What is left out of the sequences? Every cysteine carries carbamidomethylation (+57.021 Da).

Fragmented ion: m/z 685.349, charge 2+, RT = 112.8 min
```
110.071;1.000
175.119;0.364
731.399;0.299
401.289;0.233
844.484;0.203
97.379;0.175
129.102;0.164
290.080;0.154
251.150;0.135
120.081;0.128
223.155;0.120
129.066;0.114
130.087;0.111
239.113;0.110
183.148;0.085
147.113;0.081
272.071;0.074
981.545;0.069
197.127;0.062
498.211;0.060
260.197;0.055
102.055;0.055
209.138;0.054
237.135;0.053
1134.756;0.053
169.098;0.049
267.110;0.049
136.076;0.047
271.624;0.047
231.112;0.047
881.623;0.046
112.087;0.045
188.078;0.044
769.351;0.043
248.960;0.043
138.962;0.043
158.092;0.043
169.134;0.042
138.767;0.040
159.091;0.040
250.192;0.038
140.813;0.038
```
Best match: ECVHLSAGDLLR
Assignment confidence: firm
Share of listed intensity explained: 63%
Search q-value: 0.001
Order not shown by the fragments: E1-C2, S6-D9
Annotation: {"y1": 175.12, "y3": 401.29, "y7": 731.40, "y8": 844.48, "y9": 981.55, "b2": 290.08, "y1-NH3": 158.09, "b2-H2O": 272.07, "a1": 102.06, "internal-AG": 129.07, "internal-VH-CO": 209.14, "internal-HL-CO": 223.16, "internal-VH": 237.14, "internal-HL": 251.15, "Imm-H": 110.07, "Imm-R-NH3": 112.09}

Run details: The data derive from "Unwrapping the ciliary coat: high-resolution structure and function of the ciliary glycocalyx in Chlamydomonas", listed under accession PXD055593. Sample origin: Chlamydomonas reinhardtii. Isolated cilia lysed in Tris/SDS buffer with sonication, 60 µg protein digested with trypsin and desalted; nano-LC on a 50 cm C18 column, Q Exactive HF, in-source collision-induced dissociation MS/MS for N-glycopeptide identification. Experimental condition: strain: M32; genotype: wild type; material: isolated cilia. Proteolytic enzyme: trypsin. Peptides were fragmented with HCD and the spectra were recorded on Q Exactive HF.